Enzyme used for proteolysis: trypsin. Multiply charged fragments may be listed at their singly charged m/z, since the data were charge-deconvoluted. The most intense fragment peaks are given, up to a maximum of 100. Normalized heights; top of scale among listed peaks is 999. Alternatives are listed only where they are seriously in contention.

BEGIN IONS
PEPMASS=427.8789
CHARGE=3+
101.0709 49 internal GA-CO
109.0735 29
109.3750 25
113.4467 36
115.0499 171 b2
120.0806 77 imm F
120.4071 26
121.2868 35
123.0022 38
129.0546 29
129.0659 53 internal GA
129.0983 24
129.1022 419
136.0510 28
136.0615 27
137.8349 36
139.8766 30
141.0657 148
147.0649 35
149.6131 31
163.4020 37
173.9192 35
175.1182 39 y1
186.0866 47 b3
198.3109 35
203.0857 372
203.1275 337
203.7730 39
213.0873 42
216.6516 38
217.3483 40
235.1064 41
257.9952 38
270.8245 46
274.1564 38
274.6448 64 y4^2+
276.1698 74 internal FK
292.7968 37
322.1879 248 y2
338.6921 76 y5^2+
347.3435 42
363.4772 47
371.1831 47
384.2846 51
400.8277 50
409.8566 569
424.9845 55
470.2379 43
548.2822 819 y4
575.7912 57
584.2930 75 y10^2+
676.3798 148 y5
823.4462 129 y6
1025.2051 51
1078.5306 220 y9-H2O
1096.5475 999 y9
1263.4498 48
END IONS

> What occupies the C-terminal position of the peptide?
R = arginine.

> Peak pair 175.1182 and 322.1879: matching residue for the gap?
Taking the difference yields 147.0697, in agreement with phenylalanine (F), residue mass 147.0684.

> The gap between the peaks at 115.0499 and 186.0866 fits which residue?
Here the gap is 71.0367, a match for alanine (A) with its residue mass of 71.0371.

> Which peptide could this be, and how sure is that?
GGAGTDFKPEFR
Match probability: 99%

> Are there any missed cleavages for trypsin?
Zero.

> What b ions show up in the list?
b2 and b3.

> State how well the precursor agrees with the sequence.
Calculated m/z: 427.8789; error: -0.1 ppm.

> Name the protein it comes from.
Plectin/eS10 N-terminal domain-containing protein (A0A913WVH4), residues 135 to 146; number of other genes with the same peptide: 1.